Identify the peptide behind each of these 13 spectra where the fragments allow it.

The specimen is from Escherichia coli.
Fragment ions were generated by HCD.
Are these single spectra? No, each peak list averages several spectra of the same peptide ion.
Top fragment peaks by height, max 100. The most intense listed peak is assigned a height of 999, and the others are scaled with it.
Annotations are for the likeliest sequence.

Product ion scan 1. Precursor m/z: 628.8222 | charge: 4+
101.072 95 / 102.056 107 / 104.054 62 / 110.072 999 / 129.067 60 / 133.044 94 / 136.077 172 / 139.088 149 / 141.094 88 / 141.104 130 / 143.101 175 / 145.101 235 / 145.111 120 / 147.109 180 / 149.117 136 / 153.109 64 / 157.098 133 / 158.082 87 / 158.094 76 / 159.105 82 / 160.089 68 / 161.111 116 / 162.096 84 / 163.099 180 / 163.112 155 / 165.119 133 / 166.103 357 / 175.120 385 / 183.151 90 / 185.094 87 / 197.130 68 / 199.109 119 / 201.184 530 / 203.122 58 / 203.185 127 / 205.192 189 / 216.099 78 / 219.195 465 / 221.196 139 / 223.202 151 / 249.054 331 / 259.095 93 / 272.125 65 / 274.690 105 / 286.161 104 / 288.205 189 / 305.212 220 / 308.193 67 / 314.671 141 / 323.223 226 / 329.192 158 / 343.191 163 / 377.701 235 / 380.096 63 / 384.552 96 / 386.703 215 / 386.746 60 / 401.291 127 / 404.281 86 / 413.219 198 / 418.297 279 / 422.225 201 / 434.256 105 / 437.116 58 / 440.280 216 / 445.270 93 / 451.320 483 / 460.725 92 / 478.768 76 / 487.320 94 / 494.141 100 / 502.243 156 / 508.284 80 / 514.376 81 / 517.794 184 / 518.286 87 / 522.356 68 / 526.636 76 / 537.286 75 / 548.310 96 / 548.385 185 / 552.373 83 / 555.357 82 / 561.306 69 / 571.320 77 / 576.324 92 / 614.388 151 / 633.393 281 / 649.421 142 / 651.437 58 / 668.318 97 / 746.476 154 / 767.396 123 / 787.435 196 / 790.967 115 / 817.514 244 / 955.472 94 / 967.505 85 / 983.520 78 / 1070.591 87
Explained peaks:
y1 175.120
y2 288.205
y3 401.291
y4 514.376
y5 651.437
y8 983.520
b2 548.310
b3++ 343.191
b4++ 386.703
b5++ 422.225
b6++ 478.768
y1-NH3 158.094
b4-H2O++ 377.701
b5-H2O++ 413.219
b8-H2O++ 576.324
H immonium 110.072
C(cam) immonium 133.044
cleaved tag 305.212
Leading candidate: [iTRAQ8plex]-WGHSAIVNTSGN[Deamidated]GDC[Carbamidomethyl]HIILR
Match probability: 0.70
Other possibilities: [iTRAQ8plex]-WGHSAIVN[Deamidated]TSGNGDC[Carbamidomethyl]HIILR, probability 0.30
Too few site-determining ions to place the modification firmly.
Protein's organism: Escherichia coli

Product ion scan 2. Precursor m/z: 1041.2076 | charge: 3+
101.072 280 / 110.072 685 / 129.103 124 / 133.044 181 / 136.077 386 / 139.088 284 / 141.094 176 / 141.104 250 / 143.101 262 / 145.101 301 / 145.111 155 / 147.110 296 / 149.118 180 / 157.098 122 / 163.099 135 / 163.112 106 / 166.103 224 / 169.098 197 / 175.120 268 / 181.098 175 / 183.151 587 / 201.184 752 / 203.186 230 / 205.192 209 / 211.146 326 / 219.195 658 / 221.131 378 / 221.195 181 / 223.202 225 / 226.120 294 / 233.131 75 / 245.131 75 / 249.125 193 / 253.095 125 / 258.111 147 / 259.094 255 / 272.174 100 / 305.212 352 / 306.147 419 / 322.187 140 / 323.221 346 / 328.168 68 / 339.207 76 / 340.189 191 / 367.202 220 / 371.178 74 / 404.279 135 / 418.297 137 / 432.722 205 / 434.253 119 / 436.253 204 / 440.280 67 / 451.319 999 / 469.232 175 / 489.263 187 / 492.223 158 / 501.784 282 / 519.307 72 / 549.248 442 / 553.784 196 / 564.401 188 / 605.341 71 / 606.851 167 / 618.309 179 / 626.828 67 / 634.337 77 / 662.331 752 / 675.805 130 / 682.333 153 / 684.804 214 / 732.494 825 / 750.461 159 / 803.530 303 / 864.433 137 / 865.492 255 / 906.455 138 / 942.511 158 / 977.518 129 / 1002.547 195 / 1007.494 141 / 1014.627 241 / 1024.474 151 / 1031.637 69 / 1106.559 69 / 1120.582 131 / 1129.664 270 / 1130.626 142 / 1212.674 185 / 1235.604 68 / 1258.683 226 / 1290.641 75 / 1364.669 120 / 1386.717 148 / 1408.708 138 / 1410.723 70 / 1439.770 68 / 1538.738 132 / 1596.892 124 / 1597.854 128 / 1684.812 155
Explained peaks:
y1 175.120
y2 272.174
y9 1014.627
b2 605.341
b3++ 367.202
b4 864.433
b4++ 432.722
b5 977.518
b5++ 489.263
b6 1106.559
b6++ 553.784
b7 1235.604
b7++ 618.309
b8++ 682.333
y19-H2O++ 1120.582
a1 440.280
Q immonium 101.072
H immonium 110.072
Y immonium 136.077
cleaved tag 305.212
Leading candidate: [iTRAQ8plex]-YHQMLEEQYPLQENGQILLAFPR
Match probability: 0.90
Chemical formula: C135[13C]7H217N36[15N]O40S; Matched intensity: 19%; Protein's organism: Escherichia coli

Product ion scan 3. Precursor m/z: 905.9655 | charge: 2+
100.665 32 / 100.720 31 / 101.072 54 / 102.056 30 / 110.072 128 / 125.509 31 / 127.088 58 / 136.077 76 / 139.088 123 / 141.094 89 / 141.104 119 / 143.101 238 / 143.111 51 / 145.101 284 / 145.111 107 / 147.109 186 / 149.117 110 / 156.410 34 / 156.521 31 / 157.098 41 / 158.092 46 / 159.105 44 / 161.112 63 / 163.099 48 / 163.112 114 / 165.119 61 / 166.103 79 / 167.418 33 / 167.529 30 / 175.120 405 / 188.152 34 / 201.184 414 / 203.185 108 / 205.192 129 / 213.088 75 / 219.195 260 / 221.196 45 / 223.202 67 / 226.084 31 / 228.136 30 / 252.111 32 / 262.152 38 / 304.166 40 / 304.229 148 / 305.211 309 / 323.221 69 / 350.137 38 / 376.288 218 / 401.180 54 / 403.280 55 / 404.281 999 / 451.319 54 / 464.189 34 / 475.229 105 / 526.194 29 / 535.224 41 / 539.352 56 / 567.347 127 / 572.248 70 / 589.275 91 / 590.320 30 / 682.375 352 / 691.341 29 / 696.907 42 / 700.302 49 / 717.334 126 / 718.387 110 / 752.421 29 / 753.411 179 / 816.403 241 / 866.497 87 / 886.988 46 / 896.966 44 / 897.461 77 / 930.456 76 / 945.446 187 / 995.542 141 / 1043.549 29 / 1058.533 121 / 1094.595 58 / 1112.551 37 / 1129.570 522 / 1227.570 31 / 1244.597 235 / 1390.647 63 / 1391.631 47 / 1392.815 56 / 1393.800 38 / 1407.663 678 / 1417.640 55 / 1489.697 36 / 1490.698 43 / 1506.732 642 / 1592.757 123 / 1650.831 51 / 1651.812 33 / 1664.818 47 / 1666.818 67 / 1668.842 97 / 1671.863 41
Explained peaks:
y1 175.120
y2 304.166
y4 475.229
y5 589.275
y6 717.334
y7 816.403
y8 945.446
y9 1058.533
y10 1129.570
y11 1244.597
y12 1407.663
b1 404.281
b2 567.347
b3 682.375
b4 753.411
b5 866.497
b6 995.542
y1-NH3 158.092
y3-NH3 401.180
y5-NH3 572.248
y6-NH3 700.302
y10-NH3 1112.551
y11-NH3 1227.570
y12-NH3 1390.647
a1 376.288
a2 539.352
parent-H2O++ 896.966
parent-NH3++ 897.461
internal VQ 228.136
internal YDA 350.137
Q immonium 101.072
E immonium 102.056
Y immonium 136.077
cleaved tag 305.211
y12-NH3 isotope 1391.631
Leading candidate: [iTRAQ8plex]-VYDALEVQNGNER
Match probability: 0.99
Chemical formula: C70[13C]7H123N22[15N]O27; Matched intensity: 52%; Protein's organism: Escherichia coli

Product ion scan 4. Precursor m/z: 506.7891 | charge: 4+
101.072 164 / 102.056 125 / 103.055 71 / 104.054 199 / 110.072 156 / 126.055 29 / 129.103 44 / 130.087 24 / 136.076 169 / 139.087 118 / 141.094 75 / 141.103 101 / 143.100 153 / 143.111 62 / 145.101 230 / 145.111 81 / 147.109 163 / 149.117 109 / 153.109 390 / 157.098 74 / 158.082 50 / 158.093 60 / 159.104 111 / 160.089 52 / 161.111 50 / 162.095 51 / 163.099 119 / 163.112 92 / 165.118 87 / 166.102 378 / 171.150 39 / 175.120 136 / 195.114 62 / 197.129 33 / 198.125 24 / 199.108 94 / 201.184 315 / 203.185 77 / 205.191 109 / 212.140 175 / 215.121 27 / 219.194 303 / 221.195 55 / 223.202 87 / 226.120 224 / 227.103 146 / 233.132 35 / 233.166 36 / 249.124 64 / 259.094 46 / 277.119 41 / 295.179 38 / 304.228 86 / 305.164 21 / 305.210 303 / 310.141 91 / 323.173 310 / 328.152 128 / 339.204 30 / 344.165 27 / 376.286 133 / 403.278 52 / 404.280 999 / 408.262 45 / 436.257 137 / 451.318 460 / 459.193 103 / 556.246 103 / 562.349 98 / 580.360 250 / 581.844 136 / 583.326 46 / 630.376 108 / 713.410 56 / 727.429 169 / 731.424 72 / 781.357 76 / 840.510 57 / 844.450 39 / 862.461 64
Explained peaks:
y1 451.318
y2 580.360
y3 727.429
y4 840.510
y7++ 581.844
b1 404.280
b3 630.376
b4 731.424
b5 862.461
y2-H2O 562.349
b4-H2O 713.410
b5-H2O 844.450
a1 376.286
internal PET-H2O 310.141
internal PPQ 323.173
internal PET 328.152
internal PQL 339.204
internal PPQL 436.257
internal PETM 459.193
internal PETMP 556.246
internal PPQLF 583.326
Q immonium 101.072
E immonium 102.056
M immonium 104.054
cleaved tag 305.210
Leading candidate: [iTRAQ8plex]-VPETMPPQLFEK[iTRAQ8plex]
Match probability: 0.99
Chemical formula: C79[13C]14H150N20[15N]2O25S; Matched intensity: 44%; Protein's organism: Escherichia coli

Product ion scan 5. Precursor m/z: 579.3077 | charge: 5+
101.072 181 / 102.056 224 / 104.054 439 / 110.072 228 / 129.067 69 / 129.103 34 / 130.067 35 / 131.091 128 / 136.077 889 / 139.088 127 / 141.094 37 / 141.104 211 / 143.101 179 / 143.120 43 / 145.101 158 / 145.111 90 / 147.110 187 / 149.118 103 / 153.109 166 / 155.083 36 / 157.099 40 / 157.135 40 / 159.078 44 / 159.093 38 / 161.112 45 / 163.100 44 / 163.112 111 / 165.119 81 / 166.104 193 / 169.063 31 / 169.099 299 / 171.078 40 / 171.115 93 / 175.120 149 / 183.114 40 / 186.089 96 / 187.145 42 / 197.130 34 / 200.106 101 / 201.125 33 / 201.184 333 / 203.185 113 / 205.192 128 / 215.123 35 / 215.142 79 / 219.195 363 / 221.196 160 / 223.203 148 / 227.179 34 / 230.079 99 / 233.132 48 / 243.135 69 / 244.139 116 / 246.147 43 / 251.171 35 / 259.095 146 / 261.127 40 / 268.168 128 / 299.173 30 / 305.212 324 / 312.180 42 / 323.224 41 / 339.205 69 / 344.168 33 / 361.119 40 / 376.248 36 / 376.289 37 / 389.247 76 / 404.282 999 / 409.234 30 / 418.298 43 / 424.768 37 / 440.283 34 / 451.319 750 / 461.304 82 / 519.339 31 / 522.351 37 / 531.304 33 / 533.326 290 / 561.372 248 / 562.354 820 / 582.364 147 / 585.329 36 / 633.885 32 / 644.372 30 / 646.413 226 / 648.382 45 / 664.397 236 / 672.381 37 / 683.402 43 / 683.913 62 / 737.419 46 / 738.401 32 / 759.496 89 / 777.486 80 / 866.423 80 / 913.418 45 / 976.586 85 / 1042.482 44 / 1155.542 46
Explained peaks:
y1 451.319
y2 582.364
b1 404.282
b3 664.397
b4 777.486
b6 976.586
a1 376.289
internal PAV 268.168
internal AQV 299.173
internal APAV 339.205
internal MND 361.119
internal PYIAQV 672.381
Q immonium 101.072
M immonium 104.054
Y immonium 136.077
cleaved tag 305.212
Leading candidate: [iTRAQ8plex]-VPYIAQVMNDAPAVASTDYMK[iTRAQ8plex]
Match probability: 0.90
Chemical formula: C115[13C]14H206N30[15N]2O38S2; Matched intensity: 35%; Protein's organism: Escherichia coli

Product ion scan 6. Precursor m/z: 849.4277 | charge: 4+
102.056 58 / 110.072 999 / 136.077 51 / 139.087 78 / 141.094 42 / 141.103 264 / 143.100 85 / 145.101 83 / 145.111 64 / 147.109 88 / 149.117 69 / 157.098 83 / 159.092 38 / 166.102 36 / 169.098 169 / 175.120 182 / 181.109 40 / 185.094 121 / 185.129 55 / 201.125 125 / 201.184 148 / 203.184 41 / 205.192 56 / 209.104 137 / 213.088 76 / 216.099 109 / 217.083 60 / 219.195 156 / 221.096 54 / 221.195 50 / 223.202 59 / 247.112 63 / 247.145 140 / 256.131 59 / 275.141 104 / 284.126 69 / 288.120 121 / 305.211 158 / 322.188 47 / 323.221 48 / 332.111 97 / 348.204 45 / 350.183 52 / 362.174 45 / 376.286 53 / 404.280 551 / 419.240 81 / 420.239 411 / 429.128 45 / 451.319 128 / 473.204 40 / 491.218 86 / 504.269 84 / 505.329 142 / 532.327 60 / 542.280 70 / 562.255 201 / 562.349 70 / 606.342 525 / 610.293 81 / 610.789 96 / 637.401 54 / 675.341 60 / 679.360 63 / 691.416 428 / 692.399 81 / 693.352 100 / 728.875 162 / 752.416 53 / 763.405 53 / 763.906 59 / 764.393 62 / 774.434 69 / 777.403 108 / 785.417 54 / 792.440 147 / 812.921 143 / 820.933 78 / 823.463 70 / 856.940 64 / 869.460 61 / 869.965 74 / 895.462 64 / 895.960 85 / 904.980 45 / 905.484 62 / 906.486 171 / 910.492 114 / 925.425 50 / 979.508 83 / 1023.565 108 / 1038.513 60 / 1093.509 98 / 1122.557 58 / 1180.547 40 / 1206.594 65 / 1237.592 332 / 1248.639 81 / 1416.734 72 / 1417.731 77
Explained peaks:
y2 221.096
y5 542.280
y7 752.416
y16++ 895.462
y18++ 979.508
b1 404.280
b2 505.329
b3 562.349
b5 792.440
b6 906.486
b8 1122.557
b9 1237.592
b5-H2O 774.434
a1 376.286
internal SPA 256.131
internal APD 284.126
internal TGE 288.120
internal LHA 322.188
internal TDD 332.111
internal PLH 348.204
internal PLHA 419.240
internal PLHAL 532.327
E immonium 102.056
H immonium 110.072
W immonium 159.092
cleaved tag 305.211
y16++ isotope 895.960
Leading candidate: [iTRAQ8plex]-VTGETNTDDLSPAPDAWSRPDIPLHALAM
Match probability: 0.90
Chemical formula: C141[13C]7H232N39[15N]O49S; Matched intensity: 34%; Protein's organism: Escherichia coli

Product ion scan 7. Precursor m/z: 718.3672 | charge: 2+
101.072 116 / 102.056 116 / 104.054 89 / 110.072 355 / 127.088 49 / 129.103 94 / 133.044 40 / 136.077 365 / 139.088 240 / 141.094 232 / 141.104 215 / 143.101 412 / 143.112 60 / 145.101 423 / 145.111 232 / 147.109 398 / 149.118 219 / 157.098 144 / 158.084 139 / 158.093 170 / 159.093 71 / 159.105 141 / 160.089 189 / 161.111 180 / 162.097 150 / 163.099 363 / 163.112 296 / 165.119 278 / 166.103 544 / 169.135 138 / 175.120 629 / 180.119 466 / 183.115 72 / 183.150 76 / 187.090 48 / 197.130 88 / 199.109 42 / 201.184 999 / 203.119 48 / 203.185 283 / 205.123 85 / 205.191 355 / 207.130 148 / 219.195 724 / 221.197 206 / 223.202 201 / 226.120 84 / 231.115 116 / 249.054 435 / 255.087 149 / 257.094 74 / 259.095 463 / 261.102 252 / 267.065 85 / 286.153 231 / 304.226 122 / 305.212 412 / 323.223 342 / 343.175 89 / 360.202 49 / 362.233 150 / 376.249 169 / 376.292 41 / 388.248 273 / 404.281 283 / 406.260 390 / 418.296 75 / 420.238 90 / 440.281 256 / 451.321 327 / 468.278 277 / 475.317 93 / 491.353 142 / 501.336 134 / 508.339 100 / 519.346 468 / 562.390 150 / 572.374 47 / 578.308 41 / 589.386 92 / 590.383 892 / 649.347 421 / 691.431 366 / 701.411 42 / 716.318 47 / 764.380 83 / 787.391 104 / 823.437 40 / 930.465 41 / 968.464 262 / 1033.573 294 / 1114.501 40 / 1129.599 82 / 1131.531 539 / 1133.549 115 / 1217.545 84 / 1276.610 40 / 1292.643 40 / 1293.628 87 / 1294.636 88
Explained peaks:
y1 175.120
y4 360.202
y6 578.308
y7 649.347
y8 764.380
y10 968.464
b1 468.278
b4 787.391
b8 1133.549
y1-NH3 158.093
y3-NH3 286.153
y4-NH3 343.175
a1 440.281
Y immonium 136.077
cleaved tag 305.212
Leading candidate: [iTRAQ8plex]-YGFDAAFGGAR
Match probability: 0.90
Chemical formula: C59[13C]7H94N17[15N]O18; Matched intensity: 17%; Protein's organism: Escherichia coli

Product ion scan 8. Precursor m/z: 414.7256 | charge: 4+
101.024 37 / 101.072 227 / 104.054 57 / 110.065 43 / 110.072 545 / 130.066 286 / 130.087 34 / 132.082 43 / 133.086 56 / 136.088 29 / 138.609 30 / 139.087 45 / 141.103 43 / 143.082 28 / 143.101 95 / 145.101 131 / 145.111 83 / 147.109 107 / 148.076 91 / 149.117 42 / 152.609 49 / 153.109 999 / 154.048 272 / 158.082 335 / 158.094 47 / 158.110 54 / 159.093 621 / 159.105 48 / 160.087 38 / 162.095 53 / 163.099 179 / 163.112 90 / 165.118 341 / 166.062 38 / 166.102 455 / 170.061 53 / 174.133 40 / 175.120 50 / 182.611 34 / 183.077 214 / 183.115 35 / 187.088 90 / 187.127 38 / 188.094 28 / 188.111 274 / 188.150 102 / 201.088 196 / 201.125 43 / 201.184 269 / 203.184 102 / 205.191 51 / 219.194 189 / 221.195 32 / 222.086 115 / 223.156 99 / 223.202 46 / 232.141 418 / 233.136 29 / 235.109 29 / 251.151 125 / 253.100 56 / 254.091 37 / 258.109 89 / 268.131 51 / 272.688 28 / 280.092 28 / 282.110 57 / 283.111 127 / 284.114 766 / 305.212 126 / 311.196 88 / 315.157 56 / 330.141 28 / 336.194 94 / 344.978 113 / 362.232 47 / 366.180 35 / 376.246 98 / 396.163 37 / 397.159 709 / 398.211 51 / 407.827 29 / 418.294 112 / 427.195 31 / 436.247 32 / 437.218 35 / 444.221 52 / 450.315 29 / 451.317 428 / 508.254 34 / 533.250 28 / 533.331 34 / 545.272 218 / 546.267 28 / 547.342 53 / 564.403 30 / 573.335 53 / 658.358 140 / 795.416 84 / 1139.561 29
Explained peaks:
y1 175.120
y2 232.141
y4 444.221
y5 545.272
y6 658.358
y7 795.416
y7++ 398.211
y1-NH3 158.094
y3-NH3 330.141
y4-NH3 427.195
H immonium 110.072
W immonium 159.093
cleaved tag 305.212
y5 isotope 546.267
Leading candidate: [iTRAQ8plex]-WAADIHITPDGR
Match probability: 0.99
Chemical formula: C67[13C]7H114N21[15N]O21; Matched intensity: 19%; Protein's organism: Escherichia coli

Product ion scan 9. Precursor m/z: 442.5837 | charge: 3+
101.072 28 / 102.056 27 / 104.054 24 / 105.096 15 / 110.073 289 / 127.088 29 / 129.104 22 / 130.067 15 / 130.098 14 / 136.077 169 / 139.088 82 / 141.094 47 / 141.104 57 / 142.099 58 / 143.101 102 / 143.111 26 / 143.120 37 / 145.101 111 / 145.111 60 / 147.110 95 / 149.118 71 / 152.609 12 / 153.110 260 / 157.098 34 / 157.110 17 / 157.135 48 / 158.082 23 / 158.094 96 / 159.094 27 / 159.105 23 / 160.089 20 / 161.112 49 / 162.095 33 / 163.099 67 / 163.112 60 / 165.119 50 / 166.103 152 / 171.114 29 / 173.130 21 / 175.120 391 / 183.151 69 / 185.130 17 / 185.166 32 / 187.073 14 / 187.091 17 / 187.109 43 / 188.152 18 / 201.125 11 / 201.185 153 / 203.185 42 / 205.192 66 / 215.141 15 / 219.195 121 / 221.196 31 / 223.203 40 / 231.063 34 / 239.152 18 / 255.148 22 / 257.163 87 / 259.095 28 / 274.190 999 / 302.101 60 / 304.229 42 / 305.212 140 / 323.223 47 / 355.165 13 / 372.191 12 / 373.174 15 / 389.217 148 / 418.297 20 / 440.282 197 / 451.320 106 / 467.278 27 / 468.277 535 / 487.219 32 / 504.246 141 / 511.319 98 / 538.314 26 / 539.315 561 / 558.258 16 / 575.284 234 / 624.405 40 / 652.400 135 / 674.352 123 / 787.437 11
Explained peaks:
y1 175.120
y2 274.190
y3 389.217
y4 504.246
y5 575.284
y6 674.352
y7 787.437
b1 468.277
b2 539.315
b3 652.400
y1-H2O 157.110
y1-NH3 158.094
y2-NH3 257.163
y3-NH3 372.191
y4-NH3 487.219
y5-NH3 558.258
a1 440.282
a2 511.319
a3 624.405
internal VA-CO 143.120
internal AI-CO 157.135
internal VA 171.114
internal AI 185.130
internal AN[Deamidated] 187.073
internal N[Deamidated]D 231.063
internal AN[Deamidated]D 302.101
Y immonium 136.077
cleaved tag 305.212
Leading candidate: [iTRAQ8plex]-YAIVAN[Deamidated]DVR
Match probability: 0.99
Chemical formula: C52[13C]7H96N15[15N]O18; Matched intensity: 59%; Protein's organism: Escherichia coli

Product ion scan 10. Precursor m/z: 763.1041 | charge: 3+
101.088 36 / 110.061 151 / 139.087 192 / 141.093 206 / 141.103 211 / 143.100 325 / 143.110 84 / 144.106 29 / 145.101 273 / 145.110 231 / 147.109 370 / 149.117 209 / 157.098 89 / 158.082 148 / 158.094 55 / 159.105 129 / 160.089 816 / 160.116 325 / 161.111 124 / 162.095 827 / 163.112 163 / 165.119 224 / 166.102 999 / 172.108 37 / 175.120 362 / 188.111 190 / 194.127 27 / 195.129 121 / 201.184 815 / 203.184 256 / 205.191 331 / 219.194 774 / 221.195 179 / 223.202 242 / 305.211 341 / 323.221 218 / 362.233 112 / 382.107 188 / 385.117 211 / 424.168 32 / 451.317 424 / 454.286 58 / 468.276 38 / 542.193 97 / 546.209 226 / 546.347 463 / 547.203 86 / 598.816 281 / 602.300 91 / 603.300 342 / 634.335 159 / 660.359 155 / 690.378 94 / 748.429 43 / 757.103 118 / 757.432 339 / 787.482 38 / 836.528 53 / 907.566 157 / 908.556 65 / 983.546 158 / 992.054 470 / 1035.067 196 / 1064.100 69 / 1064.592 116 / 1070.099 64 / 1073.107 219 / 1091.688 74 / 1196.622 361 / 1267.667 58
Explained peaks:
y1 175.120
y4 836.528
y5 907.566
y5++ 454.286
y7 1091.688
y7++ 546.347
b1 468.276
b8 1196.622
b8++ 598.816
b9 1267.667
b9++ 634.335
y1-NH3 158.094
parent-H2O+++ 757.103
parent-NH3+++ 757.432
cleaved tag 305.211
y5 isotope 908.556
Leading candidate: [iTRAQ8plex]-YRLGETGDAIAK[iTRAQ8plex]QTR
Match probability: 0.90
Chemical formula: C85[13C]14H167N29[15N]2O30; Matched intensity: 19%; Protein's organism: Escherichia coli

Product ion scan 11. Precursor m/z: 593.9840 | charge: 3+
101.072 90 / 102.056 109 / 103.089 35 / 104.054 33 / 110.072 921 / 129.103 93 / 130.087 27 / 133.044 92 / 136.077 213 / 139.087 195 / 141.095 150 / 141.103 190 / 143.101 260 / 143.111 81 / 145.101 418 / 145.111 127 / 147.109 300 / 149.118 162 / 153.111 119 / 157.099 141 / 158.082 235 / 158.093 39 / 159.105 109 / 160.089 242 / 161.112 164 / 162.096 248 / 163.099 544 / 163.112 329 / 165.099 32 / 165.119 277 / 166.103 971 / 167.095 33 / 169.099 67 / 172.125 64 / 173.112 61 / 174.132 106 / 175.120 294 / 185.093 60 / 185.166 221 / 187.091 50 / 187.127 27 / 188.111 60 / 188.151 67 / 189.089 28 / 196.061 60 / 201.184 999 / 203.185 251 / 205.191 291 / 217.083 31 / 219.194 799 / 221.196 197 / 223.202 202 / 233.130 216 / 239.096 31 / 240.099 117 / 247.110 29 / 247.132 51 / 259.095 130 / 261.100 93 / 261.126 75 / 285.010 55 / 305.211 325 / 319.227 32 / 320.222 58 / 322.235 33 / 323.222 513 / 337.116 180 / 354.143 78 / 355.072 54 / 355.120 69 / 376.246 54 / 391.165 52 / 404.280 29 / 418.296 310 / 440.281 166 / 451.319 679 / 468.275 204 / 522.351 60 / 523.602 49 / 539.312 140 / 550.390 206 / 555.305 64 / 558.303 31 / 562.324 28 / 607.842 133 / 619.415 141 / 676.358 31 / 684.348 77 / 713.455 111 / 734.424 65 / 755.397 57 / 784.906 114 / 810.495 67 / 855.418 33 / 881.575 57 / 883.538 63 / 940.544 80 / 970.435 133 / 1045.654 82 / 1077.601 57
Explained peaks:
y1 451.319
y2 550.390
y3 713.455
y4 810.495
b1 468.275
b2 555.305
b3 684.348
b5 855.418
b6 970.435
a1 440.281
E immonium 102.056
Y immonium 136.077
cleaved tag 305.211
Leading candidate: [iTRAQ8plex]-YSEGNDPYVK[iTRAQ8plex]
Match probability: 0.90
Chemical formula: C66[13C]14H122N18[15N]2O25; Matched intensity: 15%; Protein's organism: Escherichia coli

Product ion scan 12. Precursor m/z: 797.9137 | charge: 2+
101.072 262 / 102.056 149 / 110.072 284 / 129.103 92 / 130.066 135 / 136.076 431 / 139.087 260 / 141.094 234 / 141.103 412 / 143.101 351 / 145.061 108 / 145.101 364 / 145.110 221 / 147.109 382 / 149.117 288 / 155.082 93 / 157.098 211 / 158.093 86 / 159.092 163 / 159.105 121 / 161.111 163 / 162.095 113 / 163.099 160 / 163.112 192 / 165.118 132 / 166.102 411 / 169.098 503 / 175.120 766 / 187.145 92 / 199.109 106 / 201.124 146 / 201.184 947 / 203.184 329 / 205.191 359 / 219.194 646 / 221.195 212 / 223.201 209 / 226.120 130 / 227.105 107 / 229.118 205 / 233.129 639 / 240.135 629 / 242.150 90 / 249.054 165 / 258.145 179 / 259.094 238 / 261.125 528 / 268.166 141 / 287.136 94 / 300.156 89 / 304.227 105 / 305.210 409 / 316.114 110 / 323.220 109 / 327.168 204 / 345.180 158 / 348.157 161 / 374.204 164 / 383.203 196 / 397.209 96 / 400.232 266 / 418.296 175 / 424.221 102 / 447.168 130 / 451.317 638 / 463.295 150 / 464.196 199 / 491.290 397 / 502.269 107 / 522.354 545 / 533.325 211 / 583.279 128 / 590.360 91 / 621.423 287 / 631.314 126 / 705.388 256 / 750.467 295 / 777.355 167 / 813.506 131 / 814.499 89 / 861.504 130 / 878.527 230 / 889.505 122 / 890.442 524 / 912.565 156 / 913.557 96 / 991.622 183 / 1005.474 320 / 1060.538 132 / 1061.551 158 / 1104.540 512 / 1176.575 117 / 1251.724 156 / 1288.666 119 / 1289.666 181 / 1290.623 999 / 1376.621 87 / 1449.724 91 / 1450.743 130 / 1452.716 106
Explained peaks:
y1 175.120
y3 464.196
y6 777.355
y7 890.442
y8 1005.474
y9 1104.540
b1 491.290
b2 590.360
b3 705.388
b5 889.505
y1-NH3 158.093
y2-NH3 287.136
y3-NH3 447.168
a1 463.295
a5 861.504
E immonium 102.056
W immonium 159.092
cleaved tag 305.210
Leading candidate: [iTRAQ8plex]-WVDIALEC[Carbamidomethyl]ER
Match probability: 0.99
Chemical formula: C63[13C]7H111N18[15N]O21S; Matched intensity: 19%

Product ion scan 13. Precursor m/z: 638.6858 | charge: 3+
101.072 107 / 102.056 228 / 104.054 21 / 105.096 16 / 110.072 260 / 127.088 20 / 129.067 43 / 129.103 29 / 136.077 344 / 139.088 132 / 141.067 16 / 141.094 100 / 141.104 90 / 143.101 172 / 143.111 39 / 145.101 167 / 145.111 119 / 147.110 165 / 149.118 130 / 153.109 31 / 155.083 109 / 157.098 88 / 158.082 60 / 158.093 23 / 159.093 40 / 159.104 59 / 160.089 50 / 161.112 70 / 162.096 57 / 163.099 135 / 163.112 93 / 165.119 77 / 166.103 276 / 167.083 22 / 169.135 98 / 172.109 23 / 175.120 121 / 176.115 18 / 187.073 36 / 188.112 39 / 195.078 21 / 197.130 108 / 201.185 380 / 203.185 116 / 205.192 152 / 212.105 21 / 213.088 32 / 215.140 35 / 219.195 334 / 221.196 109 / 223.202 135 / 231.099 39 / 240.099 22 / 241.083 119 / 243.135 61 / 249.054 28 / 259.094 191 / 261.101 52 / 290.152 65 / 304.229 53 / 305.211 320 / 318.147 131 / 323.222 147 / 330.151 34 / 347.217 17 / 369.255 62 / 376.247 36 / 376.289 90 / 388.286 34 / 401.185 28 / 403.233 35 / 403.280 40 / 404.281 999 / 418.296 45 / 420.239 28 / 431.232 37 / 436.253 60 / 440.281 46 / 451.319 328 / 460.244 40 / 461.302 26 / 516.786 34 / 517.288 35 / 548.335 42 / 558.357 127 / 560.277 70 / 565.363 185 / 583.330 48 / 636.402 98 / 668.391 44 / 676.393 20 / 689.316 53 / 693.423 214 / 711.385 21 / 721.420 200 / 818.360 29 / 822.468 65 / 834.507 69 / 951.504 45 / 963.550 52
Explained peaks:
y1 451.319
y2 565.363
y3 636.402
y4 693.423
y4++ 347.217
y5 822.468
y6 951.504
b1 404.281
b3 558.357
b4 721.420
b5 834.507
b6 963.550
y2-NH3 548.335
y4-NH3 676.393
a1 376.289
internal PGY 318.147
internal PGYL 431.232
internal PGYLE 560.277
internal PGYLEE 689.316
E immonium 102.056
Y immonium 136.077
cleaved tag 305.211
Leading candidate: [iTRAQ8plex]-VPGYLEEEGANK[iTRAQ8plex]
Match probability: 0.99
Chemical formula: C71[13C]14H136N20[15N]2O27; Matched intensity: 38%; Protein's organism: Escherichia coli